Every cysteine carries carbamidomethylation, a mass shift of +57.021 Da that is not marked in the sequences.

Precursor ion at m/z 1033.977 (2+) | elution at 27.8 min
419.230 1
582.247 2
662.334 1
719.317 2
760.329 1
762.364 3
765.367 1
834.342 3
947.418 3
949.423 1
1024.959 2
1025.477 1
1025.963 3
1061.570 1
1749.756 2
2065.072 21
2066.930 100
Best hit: LGFTESQIDEIDHDYER
ID confidence: very likely, 90%
Lower-ranked matches: none in contention
Calculated mass: 2065.9229 Da
Intensity explained: 78%
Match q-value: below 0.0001
Taxon: Mus musculus
Order taken from the database: L1-F3, S6-E10, D14-R17
Peak labels: 419.230 b4+, 582.247 y4+, 719.317 y5+, 760.329 y12++, 834.342 y6+, 947.418 y7+, 1024.959 prec-H2O++, 1749.756 y14+, 2066.930 prec+

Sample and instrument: Sample: Mus musculus. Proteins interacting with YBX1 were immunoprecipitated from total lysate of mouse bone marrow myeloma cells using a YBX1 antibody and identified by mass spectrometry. Enzyme used for proteolysis: trypsin. The measurements used Q Exactive HF as the mass spectrometer and CID for fragmentation.